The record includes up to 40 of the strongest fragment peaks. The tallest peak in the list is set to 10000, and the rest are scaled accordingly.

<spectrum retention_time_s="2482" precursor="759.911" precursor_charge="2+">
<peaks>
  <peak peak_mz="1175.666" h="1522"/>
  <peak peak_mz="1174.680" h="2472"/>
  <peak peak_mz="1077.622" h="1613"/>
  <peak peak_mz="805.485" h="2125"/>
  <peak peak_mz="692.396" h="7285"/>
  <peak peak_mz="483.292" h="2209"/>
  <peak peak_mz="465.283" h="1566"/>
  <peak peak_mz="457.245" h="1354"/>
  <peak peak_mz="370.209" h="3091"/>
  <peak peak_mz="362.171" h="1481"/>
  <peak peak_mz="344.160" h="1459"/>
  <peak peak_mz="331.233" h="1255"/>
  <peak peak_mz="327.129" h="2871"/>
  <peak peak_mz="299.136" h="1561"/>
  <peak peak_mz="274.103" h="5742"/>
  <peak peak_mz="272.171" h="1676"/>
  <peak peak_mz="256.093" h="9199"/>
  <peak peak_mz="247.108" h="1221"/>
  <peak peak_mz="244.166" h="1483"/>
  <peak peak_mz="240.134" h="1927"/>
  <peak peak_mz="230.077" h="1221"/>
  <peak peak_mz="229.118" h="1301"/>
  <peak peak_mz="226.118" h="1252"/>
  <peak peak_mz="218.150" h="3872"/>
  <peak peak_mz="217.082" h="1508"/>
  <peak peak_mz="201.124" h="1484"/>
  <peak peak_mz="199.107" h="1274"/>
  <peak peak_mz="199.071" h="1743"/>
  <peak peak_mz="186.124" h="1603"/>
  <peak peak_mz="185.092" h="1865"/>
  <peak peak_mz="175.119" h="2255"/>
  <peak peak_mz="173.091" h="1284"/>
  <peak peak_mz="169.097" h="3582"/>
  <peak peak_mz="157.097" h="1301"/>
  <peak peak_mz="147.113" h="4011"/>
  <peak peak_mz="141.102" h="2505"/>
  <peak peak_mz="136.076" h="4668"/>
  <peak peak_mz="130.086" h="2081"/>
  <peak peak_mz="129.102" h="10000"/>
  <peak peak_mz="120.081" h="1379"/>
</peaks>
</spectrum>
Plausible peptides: {"GDTAPSGKLPYTIAK": 0.99}
Modifications: none
Elemental formula: C68H111N17O22
Calculated mass: 1517.8090 Da
Explained intensity: 80%
Cleavages seen: 8 of 14
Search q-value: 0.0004
Specificity: one end was not made by the enzyme
Order not fixed by the main ion series: G1-T3, S6-K8, P10-T12
Peaks accounted for: 129.10 = y1-H2O+, 130.09 = y1-NH3+, 136.08 = imm(Y), 141.10 = internal AP-CO, 147.11 = y1+, 157.10 = internal PS-CO, 169.10 = internal AP, 173.09 = internal TA, 185.09 = internal PS, 186.12 = internal GK, 199.07 = internal DT-H2O, 201.12 = y2-NH3+, 217.08 = internal DT, 218.15 = y2+, 256.09 = b3-H2O+, 274.10 = b3+, 327.13 = b4-H2O+, 331.23 = y3+, 344.16 = internal PYT-H2O, 362.17 = internal PYT, 370.21 = internal PSGK, 483.29 = internal PSGKL, 692.40 = y6+, 805.49 = y7+, 1077.62 = y10+, 1174.68 = y11+

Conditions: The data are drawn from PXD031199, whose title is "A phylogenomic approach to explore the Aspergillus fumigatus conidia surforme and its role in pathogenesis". The digestion used trypsin. The instrument in this experiment was Q Exactive HF.